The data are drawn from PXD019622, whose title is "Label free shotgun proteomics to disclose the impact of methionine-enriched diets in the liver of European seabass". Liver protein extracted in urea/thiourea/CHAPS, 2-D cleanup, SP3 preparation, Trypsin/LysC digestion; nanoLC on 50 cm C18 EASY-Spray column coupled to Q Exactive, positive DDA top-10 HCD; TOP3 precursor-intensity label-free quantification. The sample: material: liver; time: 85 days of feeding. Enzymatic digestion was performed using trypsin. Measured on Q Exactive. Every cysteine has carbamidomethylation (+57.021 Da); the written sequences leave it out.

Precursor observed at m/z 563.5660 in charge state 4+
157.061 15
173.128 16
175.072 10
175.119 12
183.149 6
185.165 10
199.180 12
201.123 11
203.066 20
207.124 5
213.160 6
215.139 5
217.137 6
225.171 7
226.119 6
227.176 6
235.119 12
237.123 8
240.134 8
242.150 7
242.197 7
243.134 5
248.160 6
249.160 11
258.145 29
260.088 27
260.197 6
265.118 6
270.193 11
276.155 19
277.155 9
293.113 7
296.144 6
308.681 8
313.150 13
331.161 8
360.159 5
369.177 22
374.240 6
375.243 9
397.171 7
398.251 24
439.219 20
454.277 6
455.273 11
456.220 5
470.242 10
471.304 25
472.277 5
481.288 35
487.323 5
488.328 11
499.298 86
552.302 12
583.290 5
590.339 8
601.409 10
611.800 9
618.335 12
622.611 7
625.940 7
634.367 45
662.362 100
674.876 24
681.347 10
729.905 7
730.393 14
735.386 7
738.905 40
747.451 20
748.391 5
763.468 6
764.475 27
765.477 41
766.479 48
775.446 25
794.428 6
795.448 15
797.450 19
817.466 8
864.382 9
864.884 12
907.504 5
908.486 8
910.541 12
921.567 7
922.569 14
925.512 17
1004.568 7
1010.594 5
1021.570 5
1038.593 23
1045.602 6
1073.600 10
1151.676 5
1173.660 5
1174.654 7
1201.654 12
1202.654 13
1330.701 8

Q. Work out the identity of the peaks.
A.
  276.155 y2
  439.219 y3
  552.302 y4
  681.347 y5
  794.428 y6
  1004.568 y8
  674.876 y11++
  738.905 y12++
  795.448 y13++
  270.193 b2
  398.251 b3
  499.298 b4
  662.362 b5
  775.446 b6
  258.145 y2-H2O
  729.905 y12-H2O++
  730.393 y12-NH3++
  481.288 b4-H2O
  242.197 a2
  471.304 a4
  634.367 a5
  747.451 a6

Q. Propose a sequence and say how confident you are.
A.
  RIQTYLQSTRPIIELYEK (confidence 0.99)

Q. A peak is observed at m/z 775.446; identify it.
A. m/z 775.446 is assigned as b6, that is, the first 6 residues (RIQTYL), charge 1+.

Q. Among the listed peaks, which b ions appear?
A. b2, b3, b4, b5 and b6.